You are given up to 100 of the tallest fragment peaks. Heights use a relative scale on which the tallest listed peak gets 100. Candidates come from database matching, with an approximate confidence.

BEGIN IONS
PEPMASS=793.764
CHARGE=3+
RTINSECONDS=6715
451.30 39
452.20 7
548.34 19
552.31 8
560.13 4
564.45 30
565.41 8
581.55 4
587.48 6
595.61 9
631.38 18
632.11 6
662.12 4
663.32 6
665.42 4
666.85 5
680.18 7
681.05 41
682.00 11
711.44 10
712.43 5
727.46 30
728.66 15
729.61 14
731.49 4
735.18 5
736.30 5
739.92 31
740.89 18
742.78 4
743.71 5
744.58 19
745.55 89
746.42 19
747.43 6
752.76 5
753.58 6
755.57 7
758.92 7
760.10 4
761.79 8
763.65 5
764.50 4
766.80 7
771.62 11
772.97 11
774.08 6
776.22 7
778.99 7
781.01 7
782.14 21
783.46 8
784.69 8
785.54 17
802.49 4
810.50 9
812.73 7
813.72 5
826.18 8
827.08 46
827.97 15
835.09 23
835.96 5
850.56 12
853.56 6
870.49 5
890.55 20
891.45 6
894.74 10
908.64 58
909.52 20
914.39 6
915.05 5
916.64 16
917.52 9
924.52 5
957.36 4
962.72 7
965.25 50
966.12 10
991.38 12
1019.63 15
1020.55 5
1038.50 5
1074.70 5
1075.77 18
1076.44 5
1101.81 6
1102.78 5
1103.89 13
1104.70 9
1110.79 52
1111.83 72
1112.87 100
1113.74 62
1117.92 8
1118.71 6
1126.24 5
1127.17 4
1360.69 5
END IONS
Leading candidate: (+304.21)-LC(+57.02)RPC(+57.02)QAAVEYYIK(+304.21)
Posterior probability: 99%
Alternative assignments: n/a
Chemical formula: C94[13C]14H173N23[15N]4O28S2
Monoisotopic mass: 2378.2736 Da
Share of listed intensity explained: 33%
Backbone bonds with an ion: 6 of 13
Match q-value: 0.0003
Protein: Transmembrane protein 201 (TMEM201, Q5SNT2)
Neutral mass: 2378.270 Da
Residues the ladder does not order: L1-C5, Q6-V9
Fragment matches: 745.55 b10 2+ | 908.64 b12 2+ | 965.25 b13 2+ | 827.08 b11 2+ | 681.05 b9 2+ | 451.30 y1 | 564.45 y2 | 727.46 y3 | 890.55 y4 | 728.66 y3 isotope | 1019.63 y5 | 991.38 b5 | 565.41 y2 isotope | 452.20 y1 isotope | 891.45 y4 isotope | 1020.55 y5 isotope | 1360.69 b9

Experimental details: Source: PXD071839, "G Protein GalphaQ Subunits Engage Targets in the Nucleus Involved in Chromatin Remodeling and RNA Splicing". organism=Homo sapiens. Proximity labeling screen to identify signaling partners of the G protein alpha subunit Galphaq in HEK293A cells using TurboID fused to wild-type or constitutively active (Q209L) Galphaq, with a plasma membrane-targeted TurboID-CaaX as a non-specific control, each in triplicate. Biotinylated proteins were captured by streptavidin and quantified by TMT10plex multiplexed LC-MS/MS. Digestion enzyme: trypsin. Note that the data were acquired on Orbitrap Fusion with CID fragmentation. Fragment m/z values are accurate only to about 0.5.